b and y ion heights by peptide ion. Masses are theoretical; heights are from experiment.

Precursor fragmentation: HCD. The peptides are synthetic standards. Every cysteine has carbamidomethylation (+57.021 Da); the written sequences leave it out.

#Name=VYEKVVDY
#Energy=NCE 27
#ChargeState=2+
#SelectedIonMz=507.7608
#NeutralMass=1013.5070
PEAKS
182.081:47 (y1+)
263.139:30 (b2+)
297.108:34 (y2+)
392.182:6 (b3+)
396.177:3 (y3+)
417.224:4 (b7++)
458.227:8 (y7++)
495.245:3 (y4+)
520.277:23 (b4+)
619.345:34 (b5+)
623.340:17 (y5+)
718.413:21 (b6+)
752.383:100 (y6+)
833.440:29 (b7+)
915.446:63 (y7+)
$$$$

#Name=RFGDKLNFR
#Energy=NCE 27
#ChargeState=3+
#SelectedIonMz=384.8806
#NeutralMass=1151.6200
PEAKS
175.119:18 (y1+)
275.161:8 (y4++)
302.664:3 (b5++)
304.177:8 (b2+)
322.187:29 (y2+)
339.208:13 (y5++)
359.206:30 (b6++)
361.198:14 (b3+)
416.227:2 (b7++)
425.233:2 (y7++)
436.230:100 (y3+)
476.225:56 (b4+)
489.761:1 (b8++)
498.767:4 (y8++)
549.314:39 (y4+)
604.320:29 (b5+)
677.409:1 (y5+)
$$$$

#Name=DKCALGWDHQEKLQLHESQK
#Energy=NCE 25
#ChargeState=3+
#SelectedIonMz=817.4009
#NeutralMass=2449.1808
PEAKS
147.113:13 (y1+)
244.129:30 (b2+)
362.203:13 (y3+)
404.160:20 (b3+)
475.197:13 (b4+)
491.246:10 (y4+)
588.281:30 (b5+)
628.305:13 (y5+)
684.367:7 (y11++)
734.836:7 (b12++)
752.897:47 (y12++)
791.378:13 (b13++)
810.410:23 (y13++)
855.407:10 (b14++)
869.448:10 (y7+)
903.450:23 (y14++)
931.961:80 (y15++)
946.409:10 (b8+)
980.478:10 (b16++)
988.503:43 (y16++)
1024.021:63 (y17++)
1045.000:13 (b17++)
1104.037:100 (y18++)
$$$$

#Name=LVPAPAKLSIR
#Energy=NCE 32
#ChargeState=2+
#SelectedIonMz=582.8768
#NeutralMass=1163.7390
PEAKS
175.119:3 (y1+)
213.160:10 (b2+)
308.711:2 (y5++)
310.213:1 (b3+)
375.235:3 (y3+)
392.756:100 (y7++)
428.274:14 (y8++)
476.801:90 (y9++)
488.319:6 (y4+)
526.335:4 (y10++)
616.414:6 (y5+)
687.451:5 (y6+)
784.504:35 (y7+)
855.541:5 (y8+)
952.594:35 (y9+)
$$$$

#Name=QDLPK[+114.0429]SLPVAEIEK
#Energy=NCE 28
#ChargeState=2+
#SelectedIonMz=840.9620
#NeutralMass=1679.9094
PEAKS
147.113:2 (y1+)
244.093:8 (b2+)
276.155:4 (y2+)
357.177:7 (b3+)
389.239:4 (y3+)
454.230:1 (b4+)
518.282:2 (y4+)
589.319:4 (y5+)
662.877:100 (y11++)
696.367:1 (b5+)
719.419:18 (y12++)
785.440:22 (y7+)
896.484:2 (b7+)
898.524:7 (y8+)
985.556:17 (y9+)
1227.694:3 (y10+)
1324.747:17 (y11+)
1437.831:2 (y12+)
$$$$

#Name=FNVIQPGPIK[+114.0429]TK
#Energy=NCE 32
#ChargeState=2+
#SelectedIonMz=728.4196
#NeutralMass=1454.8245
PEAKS
147.113:2 (y1+)
248.160:3 (y2+)
262.119:68 (b2+)
361.187:43 (b3+)
427.758:2 (y7++)
474.271:5 (b4+)
490.298:9 (y3+)
602.330:2 (b5+)
700.435:7 (y5+)
757.457:11 (y6+)
854.509:100 (y7+)
966.541:7 (b9+)
982.568:4 (y8+)
1095.652:10 (y9+)
1194.720:2 (y10+)
$$$$

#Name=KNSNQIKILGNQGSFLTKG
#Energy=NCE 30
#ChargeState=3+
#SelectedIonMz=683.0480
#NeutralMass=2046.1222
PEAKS
204.134:85 (y2+)
305.182:46 (y3+)
418.266:15 (y4+)
463.775:62 (b8++)
520.317:31 (b9++)
565.334:8 (y5+)
572.279:31 (b5+)
605.849:15 (b11++)
652.366:23 (y6+)
669.878:15 (b12++)
681.891:15 (y13++)
685.363:92 (b6+)
709.388:54 (y7+)
741.905:15 (b14++)
813.458:31 (b7+)
815.439:46 (b15++)
837.446:23 (y8+)
859.483:15 (y16++)
871.981:38 (b16++)
902.999:23 (y17++)
922.505:23 (b17++)
926.542:8 (b8+)
951.489:23 (y9+)
960.021:46 (y18++)
1008.511:100 (y10+)
1121.595:46 (y11+)
1234.679:23 (y12+)
1362.774:8 (y13+)
$$$$

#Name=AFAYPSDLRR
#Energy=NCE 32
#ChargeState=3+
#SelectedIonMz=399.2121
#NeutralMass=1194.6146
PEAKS
175.119:20 (y1+)
219.113:22 (b2+)
222.656:26 (y3++)
280.169:2 (y4++)
290.150:4 (b3+)
323.685:3 (y5++)
372.212:100 (y6++)
444.304:8 (y3+)
453.743:31 (y7++)
489.262:44 (y8++)
559.331:2 (y4+)
562.796:6 (y9++)
646.363:3 (y5+)
743.416:10 (y6+)
$$$$

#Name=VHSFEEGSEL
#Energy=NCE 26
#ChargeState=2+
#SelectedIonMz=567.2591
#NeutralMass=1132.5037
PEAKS
132.102:68 (y1+)
237.135:13 (b2+)
261.145:19 (y2+)
324.167:6 (b3+)
365.164:6 (b6++)
393.674:6 (b7++)
437.190:9 (b8++)
501.712:4 (b9++)
600.278:28 (b5+)
729.320:38 (b6+)
786.342:54 (b7+)
873.374:63 (b8+)
1002.416:100 (b9+)
$$$$